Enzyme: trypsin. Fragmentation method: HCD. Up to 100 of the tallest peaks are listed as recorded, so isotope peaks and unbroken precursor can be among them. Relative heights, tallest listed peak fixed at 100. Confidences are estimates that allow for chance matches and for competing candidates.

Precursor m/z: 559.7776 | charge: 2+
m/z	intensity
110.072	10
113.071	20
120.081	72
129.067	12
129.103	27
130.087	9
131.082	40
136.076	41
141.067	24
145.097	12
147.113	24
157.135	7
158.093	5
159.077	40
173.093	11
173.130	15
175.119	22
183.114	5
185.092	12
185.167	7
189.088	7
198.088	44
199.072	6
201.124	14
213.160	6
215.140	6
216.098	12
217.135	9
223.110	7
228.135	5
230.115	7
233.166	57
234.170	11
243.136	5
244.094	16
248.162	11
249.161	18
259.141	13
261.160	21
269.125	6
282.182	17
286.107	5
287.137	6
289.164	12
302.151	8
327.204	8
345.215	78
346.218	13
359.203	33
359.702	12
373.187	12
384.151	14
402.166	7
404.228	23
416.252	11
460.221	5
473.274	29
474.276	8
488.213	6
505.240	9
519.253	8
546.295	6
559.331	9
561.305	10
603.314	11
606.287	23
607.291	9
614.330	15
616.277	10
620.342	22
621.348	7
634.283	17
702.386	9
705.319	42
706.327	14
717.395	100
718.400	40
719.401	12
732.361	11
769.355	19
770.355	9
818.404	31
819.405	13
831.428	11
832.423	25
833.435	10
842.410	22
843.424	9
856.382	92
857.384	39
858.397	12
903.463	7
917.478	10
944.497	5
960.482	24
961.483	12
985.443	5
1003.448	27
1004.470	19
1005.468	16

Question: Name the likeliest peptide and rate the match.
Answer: GTGADPFGAPTK (confident, 99%)

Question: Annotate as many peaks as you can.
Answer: 120.08 imm. F; 129.07 internal-GA; 129.10 y1-H2O; 130.09 y1-NH3; 131.08 a2; 141.07 b2-H2O; 147.11 y1; 159.08 b2; 198.09 b3-H2O; 216.10 b3; 230.12 internal-TGA; 244.09 internal-GAD; 248.16 y2; 259.14 a4; 269.13 b4-H2O; 287.14 b4; 302.15 internal-PFG; 327.20 y3-H2O; 345.22 y3; 346.22 y3 isotope; 359.20 y7++; 359.70 y7++ isotope; 373.19 internal-PFGA; 384.15 b5-H2O; 402.17 b5; 416.25 y4; 473.27 y5; 474.28 y5 isotope; 603.31 y6-NH3; 620.34 y6; 621.35 y6 isotope; 717.40 y7; 718.40 y7 isotope; 719.40 y7 2nd isotope; 832.42 y8; 903.46 y9; 960.48 y10; 961.48 y10 isotope
Likely also present: LSVLAESNER (2+, m/z 559.30): 175.12 y1; 201.12 b2; 505.24 y4; 634.28 y5; 705.32 y6; 818.40 y7; 917.48 y8